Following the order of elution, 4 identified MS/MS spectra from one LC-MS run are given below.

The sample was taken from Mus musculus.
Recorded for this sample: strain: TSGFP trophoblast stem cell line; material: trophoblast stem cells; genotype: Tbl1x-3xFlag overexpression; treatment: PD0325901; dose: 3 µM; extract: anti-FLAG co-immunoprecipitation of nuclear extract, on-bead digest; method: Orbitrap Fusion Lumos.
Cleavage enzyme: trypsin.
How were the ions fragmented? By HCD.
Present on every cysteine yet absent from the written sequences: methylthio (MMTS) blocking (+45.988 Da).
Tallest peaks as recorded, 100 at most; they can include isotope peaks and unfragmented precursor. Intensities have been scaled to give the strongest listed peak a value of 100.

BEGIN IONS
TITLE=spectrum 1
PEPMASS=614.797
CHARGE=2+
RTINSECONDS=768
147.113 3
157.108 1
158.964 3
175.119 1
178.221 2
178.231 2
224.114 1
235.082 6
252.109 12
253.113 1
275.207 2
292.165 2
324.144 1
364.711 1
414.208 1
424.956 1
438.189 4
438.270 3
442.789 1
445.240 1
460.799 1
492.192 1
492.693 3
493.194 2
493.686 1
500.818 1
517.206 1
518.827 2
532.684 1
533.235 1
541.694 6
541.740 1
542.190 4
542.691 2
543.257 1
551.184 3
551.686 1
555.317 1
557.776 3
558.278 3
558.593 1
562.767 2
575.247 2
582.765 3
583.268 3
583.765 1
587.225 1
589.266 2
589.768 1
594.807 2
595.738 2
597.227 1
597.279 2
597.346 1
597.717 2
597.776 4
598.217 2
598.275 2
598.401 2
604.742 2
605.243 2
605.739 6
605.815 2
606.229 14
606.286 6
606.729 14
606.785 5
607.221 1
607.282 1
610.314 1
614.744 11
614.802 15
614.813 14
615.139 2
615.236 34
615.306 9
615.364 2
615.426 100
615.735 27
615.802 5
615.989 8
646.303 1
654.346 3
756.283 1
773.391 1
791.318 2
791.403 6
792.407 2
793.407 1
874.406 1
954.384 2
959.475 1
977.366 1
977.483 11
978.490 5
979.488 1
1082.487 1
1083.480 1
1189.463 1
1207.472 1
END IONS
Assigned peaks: y1 = 147.113, a2 = 224.114, b2-NH3 = 235.082, b2 = 252.109, b2 13C = 253.113, y2 = 275.207, b3 = 438.189, y3 = 438.270, int(HSEY) = 517.206, b8-NH3++ = 533.235, b8++ = 541.740, y8++ = 557.776, y8++ 13C = 558.278, b4 = 575.247, precursor-NH3++ = 606.286, precursor-NH3++ 13C = 606.785, precursor-NH3++ 13C2 = 607.282, y5 = 654.346, y6-H2O = 773.391, b6 = 791.318, y6 = 791.403, y6 13C = 792.407, y6 13C2 = 793.407, b7 = 954.384, y7-H2O = 959.475, y7 = 977.483, y7 13C = 978.490, y7 13C2 = 979.488, b8 = 1082.487
Shortlist:
1. NHWHSEYKK (confidence 0.99)
Chemical formula: C56H77N17O15
Theoretical neutral mass: 1227.5785 Da
Share of listed intensity explained: 20%
Precursor neutral mass: 1227.579 Da

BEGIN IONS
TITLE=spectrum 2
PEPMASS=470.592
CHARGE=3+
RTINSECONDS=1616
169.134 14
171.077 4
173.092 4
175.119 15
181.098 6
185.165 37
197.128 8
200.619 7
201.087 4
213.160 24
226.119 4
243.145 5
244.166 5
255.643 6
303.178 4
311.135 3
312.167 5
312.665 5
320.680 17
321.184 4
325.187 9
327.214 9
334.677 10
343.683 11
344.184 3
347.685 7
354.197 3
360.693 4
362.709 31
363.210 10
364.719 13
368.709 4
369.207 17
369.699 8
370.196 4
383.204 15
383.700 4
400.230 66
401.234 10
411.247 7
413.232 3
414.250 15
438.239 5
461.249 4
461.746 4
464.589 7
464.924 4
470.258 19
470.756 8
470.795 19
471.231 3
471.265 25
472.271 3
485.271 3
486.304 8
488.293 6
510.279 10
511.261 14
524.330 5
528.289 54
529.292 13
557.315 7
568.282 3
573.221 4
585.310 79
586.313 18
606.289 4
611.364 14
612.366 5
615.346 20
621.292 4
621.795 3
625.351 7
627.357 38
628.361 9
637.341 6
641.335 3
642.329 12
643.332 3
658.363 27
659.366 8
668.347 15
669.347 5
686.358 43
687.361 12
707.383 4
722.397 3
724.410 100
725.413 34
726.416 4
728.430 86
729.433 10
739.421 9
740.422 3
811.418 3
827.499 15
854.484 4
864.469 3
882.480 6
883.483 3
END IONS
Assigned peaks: int(PV-CO) = 169.134, y1 = 175.119, int(PV) = 197.128, y3++ = 200.619, int(QP) = 226.119, y2 = 303.178, int(PVQ) = 325.187, b3 = 327.214, b7-H2O++ = 334.677, b7++ = 343.683, b7++ 13C = 344.184, y6-NH3++ = 354.197, y6++ = 362.709, y6++ 13C = 363.210, y3-NH3 = 383.204, b8-NH3++ = 383.700, y3 = 400.230, y3 13C = 401.234, y7++ = 413.232, b4 = 414.250, y8-H2O++ = 461.249, precursor-H2O+++ = 464.589, precursor-H2O+++ 13C = 464.924, y4-H2O = 510.279, y4-NH3 = 511.261, y4 = 528.289, y4 13C = 529.292, a6 = 557.315, b6-NH3 = 568.282, b6 = 585.310, b6 13C = 586.313, y5 = 627.357, y5 13C = 628.361, a7 = 658.363, a7 13C = 659.366, b7-H2O = 668.347, b7-H2O 13C = 669.347, b7 = 686.358, b7 13C = 687.361, y6-NH3 = 707.383, y6 = 724.410, y6 13C = 725.413, y6 13C2 = 726.416, a9 = 854.484, b9-H2O = 864.469, b9 = 882.480, b9 13C = 883.483
Shortlist:
1. RAVSGNTPVQPQR (confidence 0.99)
Chemical formula: C58H100N22O19
Theoretical neutral mass: 1408.7535 Da
Share of listed intensity explained: 60%
Precursor neutral mass: 1408.754 Da

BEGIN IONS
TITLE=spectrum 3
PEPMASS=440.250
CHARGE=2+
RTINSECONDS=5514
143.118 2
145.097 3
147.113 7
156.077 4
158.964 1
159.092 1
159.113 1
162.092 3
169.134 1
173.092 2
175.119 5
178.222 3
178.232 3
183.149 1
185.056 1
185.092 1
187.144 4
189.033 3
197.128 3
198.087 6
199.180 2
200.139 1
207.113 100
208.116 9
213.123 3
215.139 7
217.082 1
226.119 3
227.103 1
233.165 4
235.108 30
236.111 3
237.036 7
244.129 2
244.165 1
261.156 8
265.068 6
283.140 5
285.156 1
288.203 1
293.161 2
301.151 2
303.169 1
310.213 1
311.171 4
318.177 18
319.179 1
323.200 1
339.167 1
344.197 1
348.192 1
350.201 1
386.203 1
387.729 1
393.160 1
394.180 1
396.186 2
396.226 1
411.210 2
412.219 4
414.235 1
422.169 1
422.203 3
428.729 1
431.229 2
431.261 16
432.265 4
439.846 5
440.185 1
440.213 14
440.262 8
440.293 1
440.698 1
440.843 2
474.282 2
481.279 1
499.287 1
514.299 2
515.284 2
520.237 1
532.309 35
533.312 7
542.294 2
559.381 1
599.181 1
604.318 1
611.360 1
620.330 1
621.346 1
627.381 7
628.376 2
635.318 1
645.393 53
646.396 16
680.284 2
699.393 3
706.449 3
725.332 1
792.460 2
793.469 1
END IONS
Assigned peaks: y1 = 147.113, int(LT-CO) = 187.144, int(LT-H2O) = 197.128, a2 = 207.113, a2 13C = 208.116, int(LT) = 215.139, b2 = 235.108, b2 13C = 236.111, y2-NH3 = 244.129, y2 = 261.156, int(LGN) = 285.156, y3-NH3 = 301.151, y3 = 318.177, y3 13C = 319.179, y6++ = 323.200, b3 = 348.192, int(TLGN) = 386.203, y7-H2O++ = 387.729, y4-NH3 = 414.235, b4-H2O = 431.229, y4 = 431.261, y4 13C = 432.265, y5-H2O = 514.299, y5-NH3 = 515.284, y5 = 532.309, y5 13C = 533.312, y6-H2O = 627.381, y6 = 645.393, y6 13C = 646.396, y7 = 792.460, y7 13C = 793.469
Shortlist:
1. SFLTLGNK (confidence 0.99)
Chemical formula: C40H66N10O12
Theoretical neutral mass: 878.4862 Da
Share of listed intensity explained: 68%
Precursor neutral mass: 878.485 Da

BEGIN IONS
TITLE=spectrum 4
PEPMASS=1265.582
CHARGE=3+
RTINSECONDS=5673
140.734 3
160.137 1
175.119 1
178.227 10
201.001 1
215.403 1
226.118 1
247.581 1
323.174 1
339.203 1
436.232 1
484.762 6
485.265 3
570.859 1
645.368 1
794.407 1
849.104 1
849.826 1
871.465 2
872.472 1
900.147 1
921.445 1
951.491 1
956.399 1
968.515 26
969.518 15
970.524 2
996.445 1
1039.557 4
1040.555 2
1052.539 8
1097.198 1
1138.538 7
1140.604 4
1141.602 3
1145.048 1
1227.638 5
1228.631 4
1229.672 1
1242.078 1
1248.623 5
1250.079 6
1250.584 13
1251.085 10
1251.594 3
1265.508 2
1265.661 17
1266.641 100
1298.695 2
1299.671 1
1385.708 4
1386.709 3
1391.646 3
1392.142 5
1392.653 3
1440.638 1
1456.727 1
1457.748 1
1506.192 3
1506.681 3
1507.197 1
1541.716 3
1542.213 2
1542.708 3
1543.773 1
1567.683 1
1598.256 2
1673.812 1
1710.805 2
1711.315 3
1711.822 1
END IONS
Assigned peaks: y1 = 175.119, int(PQ) = 226.118, int(PQL) = 339.203, y8++ = 436.232, y9++ = 484.762, y9++ 13C = 485.265, y6 = 645.368, y8 = 871.465, y8 13C = 872.472, y9-NH3 = 951.491, y9 = 968.515, y9 13C = 969.518, y9 13C2 = 970.524, b11-NH3 = 996.445, y10 = 1039.557, y10 13C = 1040.555, y11 = 1140.604, y11 13C = 1141.602, y12 = 1227.638, y12 13C = 1228.631, y24++ = 1250.079, y24++ 13C = 1250.584, y24++ 13C2 = 1251.085, y24++ 13C3 = 1251.594, y14 = 1385.708, y14 13C = 1386.709, y27++ = 1391.646, y27++ 13C = 1392.142, y27++ 13C2 = 1392.653, y15 = 1456.727, y16 = 1543.773
Shortlist:
1. GSGSSPQLANNPADPDREAEEESASASTAPPEGTQLAR (confidence 0.90)
Chemical formula: C153H244N48O65
Theoretical neutral mass: 3793.7263 Da
Share of listed intensity explained: 41%
Precursor neutral mass: 3793.724 Da